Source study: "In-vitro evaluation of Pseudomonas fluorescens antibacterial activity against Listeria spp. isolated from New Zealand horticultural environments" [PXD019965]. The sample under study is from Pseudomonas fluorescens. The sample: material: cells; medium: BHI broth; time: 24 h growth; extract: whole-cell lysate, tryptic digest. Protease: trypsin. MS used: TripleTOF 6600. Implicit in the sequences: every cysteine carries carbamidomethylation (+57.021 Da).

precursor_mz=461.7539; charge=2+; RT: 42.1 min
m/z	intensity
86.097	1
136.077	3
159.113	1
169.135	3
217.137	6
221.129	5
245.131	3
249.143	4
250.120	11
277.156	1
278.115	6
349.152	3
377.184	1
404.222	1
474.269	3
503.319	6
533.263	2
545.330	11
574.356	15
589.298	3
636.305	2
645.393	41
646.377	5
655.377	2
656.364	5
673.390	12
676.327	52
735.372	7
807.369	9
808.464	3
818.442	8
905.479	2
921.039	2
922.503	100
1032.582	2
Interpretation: NYAAGSLVK (high)
Calculated monoisotopic mass: 921.4920 Da
Precursor error: +1.4 ppm
Backbone bonds with an ion: 4 of 8
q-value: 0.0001
Protein match: Phosphoribosylaminoimidazole-succinocarboxamide synthase (purC, Q3KGI9)
Protein positions: 95-103
Species: Pseudomonas fluorescens
Observed mass: 921.493 Da
Order not shown by the fragments: G5-K9
Identified fragments:
- 503.319: y(5)
- 574.356: y(6)
- 645.393: y(7)
- 808.464: y(8)
- 278.115: b(2)
- 349.152: b(3)
- 250.120: a(2)
- 922.503: precursor
- 86.097: immonium L/I
- 136.077: immonium Y